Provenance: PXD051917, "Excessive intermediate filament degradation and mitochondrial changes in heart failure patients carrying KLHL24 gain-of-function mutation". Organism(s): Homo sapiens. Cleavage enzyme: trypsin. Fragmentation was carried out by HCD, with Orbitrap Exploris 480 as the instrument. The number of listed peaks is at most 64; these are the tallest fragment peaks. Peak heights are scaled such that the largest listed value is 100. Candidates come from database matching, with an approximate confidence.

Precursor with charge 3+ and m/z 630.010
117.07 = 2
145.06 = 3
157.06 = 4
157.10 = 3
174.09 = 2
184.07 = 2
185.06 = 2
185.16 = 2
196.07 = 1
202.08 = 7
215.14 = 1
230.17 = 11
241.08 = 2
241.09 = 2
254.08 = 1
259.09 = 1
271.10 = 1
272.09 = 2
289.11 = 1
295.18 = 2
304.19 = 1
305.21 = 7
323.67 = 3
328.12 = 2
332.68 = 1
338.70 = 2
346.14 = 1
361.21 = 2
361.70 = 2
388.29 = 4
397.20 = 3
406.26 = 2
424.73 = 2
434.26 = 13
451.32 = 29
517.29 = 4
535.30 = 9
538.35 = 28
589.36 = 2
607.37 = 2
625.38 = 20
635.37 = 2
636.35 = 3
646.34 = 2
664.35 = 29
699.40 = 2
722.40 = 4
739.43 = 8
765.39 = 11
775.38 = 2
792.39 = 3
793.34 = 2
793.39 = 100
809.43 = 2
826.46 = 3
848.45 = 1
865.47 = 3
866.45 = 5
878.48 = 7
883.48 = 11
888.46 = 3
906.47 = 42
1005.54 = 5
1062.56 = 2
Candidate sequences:
1. [TMTpro]-ETEELVGSNSSK[TMTpro] (almost certain, 99%)
Modified residues: a TMTpro tag on the N-terminus and a TMTpro tag on K12
Elemental formula: C67[13C]14H136N16[15N]4O30
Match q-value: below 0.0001
Order not shown by the fragments: none
Fragment assignments: 117.07 is int GS-CO, 145.06 is int GS, 157.10 is int VG, 174.09 is int SN-CO, 184.07 is int SN-H2O, 202.08 is int SN, 241.08 is int EE-H2O, 259.09 is int EE, 271.10 is int SNS-H2O, 289.11 is int SNS, 304.19 is y3-H2O^2+, 305.21 is cleaved tag, 346.14 is int GSNS, 361.21 is y4-H2O^2+, 361.70 is y4-NH3^2+, 406.26 is a1, 434.26 is b1, 451.32 is y1, 517.29 is b2-H2O, 535.30 is b2, 538.35 is y2, 607.37 is y3-H2O, 625.38 is y3, 636.35 is a3, 646.34 is b3-H2O, 664.35 is b3, 722.40 is y4-NH3, 739.43 is y4, 765.39 is a4, 775.38 is b4-H2O, 793.39 is b4, 809.43 is y5-NH3, 826.46 is y5, 865.47 is y6-H2O, 866.45 is y6-NH3, 878.48 is a5, 883.48 is y6, 888.46 is b5-H2O, 906.47 is b5, 1005.54 is b6, 1062.56 is b7